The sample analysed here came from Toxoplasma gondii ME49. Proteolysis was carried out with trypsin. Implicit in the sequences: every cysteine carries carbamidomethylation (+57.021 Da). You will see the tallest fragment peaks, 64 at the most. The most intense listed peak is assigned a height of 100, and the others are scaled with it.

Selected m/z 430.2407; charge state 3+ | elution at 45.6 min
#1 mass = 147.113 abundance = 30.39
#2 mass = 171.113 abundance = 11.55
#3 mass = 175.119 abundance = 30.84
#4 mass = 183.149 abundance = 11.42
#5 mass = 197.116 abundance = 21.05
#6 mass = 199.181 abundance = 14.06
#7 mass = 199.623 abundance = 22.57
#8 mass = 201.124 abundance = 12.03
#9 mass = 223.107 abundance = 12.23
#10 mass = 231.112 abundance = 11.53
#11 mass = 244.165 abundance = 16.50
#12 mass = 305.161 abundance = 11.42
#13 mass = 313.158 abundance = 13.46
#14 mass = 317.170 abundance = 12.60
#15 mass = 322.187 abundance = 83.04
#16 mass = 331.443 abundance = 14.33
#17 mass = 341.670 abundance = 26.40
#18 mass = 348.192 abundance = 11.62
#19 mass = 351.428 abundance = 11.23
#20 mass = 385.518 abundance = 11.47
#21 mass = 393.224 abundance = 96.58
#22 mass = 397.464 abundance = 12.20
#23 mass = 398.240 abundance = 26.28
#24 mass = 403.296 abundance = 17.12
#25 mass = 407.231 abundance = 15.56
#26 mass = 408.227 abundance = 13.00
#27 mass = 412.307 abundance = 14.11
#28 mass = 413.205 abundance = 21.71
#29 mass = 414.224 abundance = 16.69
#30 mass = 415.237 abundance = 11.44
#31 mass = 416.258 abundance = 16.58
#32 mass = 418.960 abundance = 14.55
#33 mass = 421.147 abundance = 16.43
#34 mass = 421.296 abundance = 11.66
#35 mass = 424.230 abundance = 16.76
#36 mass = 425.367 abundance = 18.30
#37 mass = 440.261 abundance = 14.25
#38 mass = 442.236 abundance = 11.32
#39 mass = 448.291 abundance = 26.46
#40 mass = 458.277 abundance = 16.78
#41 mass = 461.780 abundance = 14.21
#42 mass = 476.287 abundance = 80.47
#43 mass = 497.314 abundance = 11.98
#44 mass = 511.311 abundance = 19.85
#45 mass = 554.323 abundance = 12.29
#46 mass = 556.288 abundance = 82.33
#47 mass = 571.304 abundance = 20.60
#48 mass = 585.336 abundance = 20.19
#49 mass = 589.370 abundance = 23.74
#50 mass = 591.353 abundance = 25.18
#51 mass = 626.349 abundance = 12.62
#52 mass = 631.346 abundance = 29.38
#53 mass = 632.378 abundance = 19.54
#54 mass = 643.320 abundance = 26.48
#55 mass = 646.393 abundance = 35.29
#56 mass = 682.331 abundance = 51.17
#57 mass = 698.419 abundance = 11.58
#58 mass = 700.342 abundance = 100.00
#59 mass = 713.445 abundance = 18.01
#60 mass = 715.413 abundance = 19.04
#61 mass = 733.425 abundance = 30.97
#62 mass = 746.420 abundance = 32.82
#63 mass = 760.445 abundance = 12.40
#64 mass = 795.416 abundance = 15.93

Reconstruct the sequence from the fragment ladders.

Precursor: m/z 430.2407; charge: 3+; neutral mass: 1287.700 Da.

The y series goes from the C-terminus, and its starting value is water plus a proton (19.018):
y1 175.119: +156.101 = R
y2 322.187: +147.068 = F
y3 393.224: +71.037 = A
y4 556.288: +163.064 = Y
y5 643.320: +87.032 = S
y6 700.342: +57.022 = G
Going from the last y ion to the whole peptide (MH+): 588.37 = a gap (residues unknown)

b series, read from the N-terminus, beginning at a proton (1.007):
b ion 476.287: +475.280 = a gap (residues unknown)
b ion 589.370: +113.083 = L/I
b ion 646.393: +57.023 = G
b ion 733.425: +87.032 = S

Reading, N- to C-terminus: [475.280 Da]LGSYAFR (unresolved stretches are given as masses). Mass does not tell L from I, so L stands for either.

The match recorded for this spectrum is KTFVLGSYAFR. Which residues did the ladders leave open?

KTFV weighs 475.279, for the gap of 475.280.
Calculated mass 1287.698 Da; observed 1287.700 Da.

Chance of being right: 99%
Marked peaks: 171.113 internal-LG, 175.119 y1, 197.116 y3^2+, 305.161 y2-NH3, 313.158 y5-H2O^2+, 322.187 y2, 341.670 y6-H2O^2+, 348.192 internal-TFV, 393.224 y3, 448.291 a4, 458.277 b4-H2O, 476.287 b4, 556.288 y4, 589.370 b5, 643.320 y5, 646.393 b6, 682.331 y6-H2O, 700.342 y6, 715.413 b7-H2O, 733.425 b7, 795.416 y7-H2O